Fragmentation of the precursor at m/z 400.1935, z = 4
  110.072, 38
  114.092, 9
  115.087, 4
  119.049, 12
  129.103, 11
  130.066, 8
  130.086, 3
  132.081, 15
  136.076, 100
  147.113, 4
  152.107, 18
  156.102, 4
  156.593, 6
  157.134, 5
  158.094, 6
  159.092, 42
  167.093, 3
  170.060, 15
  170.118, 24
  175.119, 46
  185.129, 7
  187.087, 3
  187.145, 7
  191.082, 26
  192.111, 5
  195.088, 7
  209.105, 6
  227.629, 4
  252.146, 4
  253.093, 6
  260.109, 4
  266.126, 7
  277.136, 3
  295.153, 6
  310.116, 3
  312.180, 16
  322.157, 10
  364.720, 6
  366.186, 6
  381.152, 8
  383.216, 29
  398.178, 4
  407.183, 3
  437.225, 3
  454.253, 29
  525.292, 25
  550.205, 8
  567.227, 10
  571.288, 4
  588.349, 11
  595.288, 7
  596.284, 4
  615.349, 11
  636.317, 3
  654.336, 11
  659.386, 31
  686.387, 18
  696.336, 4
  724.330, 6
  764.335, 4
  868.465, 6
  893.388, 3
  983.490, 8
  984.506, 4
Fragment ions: y1 175.119 | y2 312.180 | y2^2+ 156.593 | y3 383.216 | y3^2+ 192.111 | y4 454.253 | y4^2+ 227.629 | y5 525.292 | y6 654.336 | y7 868.465 | y8 983.490 | y1-NH3 158.094 | y2-NH3 295.153 | y3-NH3 366.186 | y4-NH3 437.225 | y6-H2O 636.317 | a2 322.157 | internal GH-CO 167.093 | internal GH 195.088 | internal AH 209.105 | internal HD 253.093 | internal AGH 266.126 | internal GHD 310.116 | internal AGHD 381.152 | Imm-H 110.072 | Imm-Y 136.076 | Imm-W 159.092
ID: YWAGHDK[+86.0368]EAAAHR
How sure: 0.90
Chemical formula: C71H100N22O21
Precursor mass error: +1.0 ppm
Share of listed intensity explained: 57%
Precursor neutral mass: 1596.745 Da

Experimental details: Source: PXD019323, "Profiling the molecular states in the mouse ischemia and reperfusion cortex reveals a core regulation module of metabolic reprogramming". Derived from Mus musculus. Protease for the digest: trypsin. Acquisition: HCD on Q Exactive Plus.